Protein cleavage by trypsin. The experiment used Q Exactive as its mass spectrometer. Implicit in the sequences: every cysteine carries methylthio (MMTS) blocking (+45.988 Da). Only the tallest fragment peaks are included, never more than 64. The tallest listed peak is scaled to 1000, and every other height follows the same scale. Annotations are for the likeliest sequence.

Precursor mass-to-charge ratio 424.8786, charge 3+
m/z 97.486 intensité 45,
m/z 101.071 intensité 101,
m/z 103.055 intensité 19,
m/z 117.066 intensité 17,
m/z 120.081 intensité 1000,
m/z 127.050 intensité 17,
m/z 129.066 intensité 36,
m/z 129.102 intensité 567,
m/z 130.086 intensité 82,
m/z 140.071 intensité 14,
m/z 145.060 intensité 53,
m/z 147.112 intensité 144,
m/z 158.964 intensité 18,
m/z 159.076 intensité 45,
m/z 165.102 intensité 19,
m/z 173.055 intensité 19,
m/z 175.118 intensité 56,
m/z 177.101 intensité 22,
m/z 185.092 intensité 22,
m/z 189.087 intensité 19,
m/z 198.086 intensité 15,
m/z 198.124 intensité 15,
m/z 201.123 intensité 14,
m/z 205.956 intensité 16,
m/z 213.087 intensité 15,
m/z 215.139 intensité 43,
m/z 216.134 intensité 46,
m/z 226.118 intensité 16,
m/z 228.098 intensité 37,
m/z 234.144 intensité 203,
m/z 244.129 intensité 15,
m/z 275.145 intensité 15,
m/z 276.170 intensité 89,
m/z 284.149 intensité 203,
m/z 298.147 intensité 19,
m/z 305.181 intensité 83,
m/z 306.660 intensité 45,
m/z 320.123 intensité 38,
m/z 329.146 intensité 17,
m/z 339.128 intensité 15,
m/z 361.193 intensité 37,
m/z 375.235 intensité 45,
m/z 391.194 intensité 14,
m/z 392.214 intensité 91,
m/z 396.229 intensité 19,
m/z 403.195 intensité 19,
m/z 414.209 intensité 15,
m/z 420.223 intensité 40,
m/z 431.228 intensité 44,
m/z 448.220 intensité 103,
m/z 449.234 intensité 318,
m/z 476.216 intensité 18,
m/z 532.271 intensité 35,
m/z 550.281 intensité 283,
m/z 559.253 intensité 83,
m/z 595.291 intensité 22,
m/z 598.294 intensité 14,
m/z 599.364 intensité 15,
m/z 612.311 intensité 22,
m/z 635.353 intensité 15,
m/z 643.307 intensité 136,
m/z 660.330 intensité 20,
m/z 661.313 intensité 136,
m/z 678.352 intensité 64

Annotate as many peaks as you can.
- 147.112: y1 +K
- 234.144: y2 +S
- 305.181: y3 +A
- 392.214: y4 +S
- 449.234: y5 +G
- 550.281: y6 +T
- 276.170: b2 +FK
- 391.194: b3 +N(+0.98)
- 448.220: b4 +G
- 595.291: b5 +F
- 298.147: b5++
- 129.102: y1-H2O
- 130.086: y1-NH3
- 216.134: y2-H2O
- 431.228: y5-H2O
- 532.271: y6-H2O
- 660.330: y7-H2O
- 661.313: y7-NH3
- 476.216: b9-NH3++
- 420.223: a4
- 117.066: internal-GS-CO
- 127.050: internal-GS-H2O
- 145.060: internal-GS
- 159.076: internal-TG
- 173.055: internal-N(+0.98)G
- 244.129: internal-KN(+0.98)
- 320.123: internal-N(+0.98)GF
- 101.071: Q immonium
- 120.081: F immonium

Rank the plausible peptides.
FKN(+0.98)GFQTGSASK
Estimated probability: 0.98
Lower-ranked matches: none

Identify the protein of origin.
Large ribosomal subunit protein eL37A (RPL37A, P49166), residues 74 to 85.

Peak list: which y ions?
y1, y2, y3, y4, y5 and y6.